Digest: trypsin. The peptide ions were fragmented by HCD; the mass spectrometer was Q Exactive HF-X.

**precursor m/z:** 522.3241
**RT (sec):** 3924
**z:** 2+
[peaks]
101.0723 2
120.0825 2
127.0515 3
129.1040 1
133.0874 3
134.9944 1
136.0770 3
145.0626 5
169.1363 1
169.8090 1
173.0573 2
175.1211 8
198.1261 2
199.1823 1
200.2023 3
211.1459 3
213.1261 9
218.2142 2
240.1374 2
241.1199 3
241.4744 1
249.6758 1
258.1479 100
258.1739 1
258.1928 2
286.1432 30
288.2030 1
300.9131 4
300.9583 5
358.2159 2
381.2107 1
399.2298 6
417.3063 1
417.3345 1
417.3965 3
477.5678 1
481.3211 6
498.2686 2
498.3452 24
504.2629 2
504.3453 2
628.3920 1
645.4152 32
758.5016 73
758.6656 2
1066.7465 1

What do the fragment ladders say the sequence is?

At charge 2+, a precursor m/z of 522.3241 gives a neutral mass of 1042.634 Da.

y series, C-terminal end first, starting from the mass of water plus a proton (19.018):
y1 175.1211: +156.1033 = R
y2 288.2030: +113.0819 = L/I
y4 498.3452: +210.1422 = possibly L/I + P
y5 645.4152: +147.0700 = F
y6 758.5016: +113.0864 = L/I
Subtracting the last y ion from MH+: 285.14 = possibly E + R, or V + W

Stepping through the b ions from the N-terminus, beginning from a proton (1.007):
b ion 173.0573: +172.0500 = possibly D + G
b ion 286.1432: +113.0859 = L/I
b ion 399.2298: +113.0866 = L/I

Sequence with mass gaps: [172.0500 Da]LLF[210.1422 Da]LR. Each L may be isoleucine.

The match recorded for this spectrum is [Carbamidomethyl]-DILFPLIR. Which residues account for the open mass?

[Carbamidomethyl]-D accounts for the 172.0500 gap (calc. 172.048).
PL accounts for the 210.1422 gap (calc. 210.137).
Its calculated mass is 1042.618 Da, and the precursor gives 1042.634.

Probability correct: 85%
Alternatives: D[Carbamidomethyl]ILFPLIR - 5%
Labelled peaks (best match):
258.1479 → a2+
758.5016 → y6+
645.4152 → y5+
286.1432 → b2+
498.3452 → y4+
175.1211 → y1+
481.3211 → y4-NH3+
399.2298 → b3+
145.0626 → a1+
211.1459 → internal PL
120.0825 → immonium F
358.2159 → internal LFP
173.0573 → b1+
628.3920 → y5-NH3+
288.2030 → y2+
249.6758 → y4++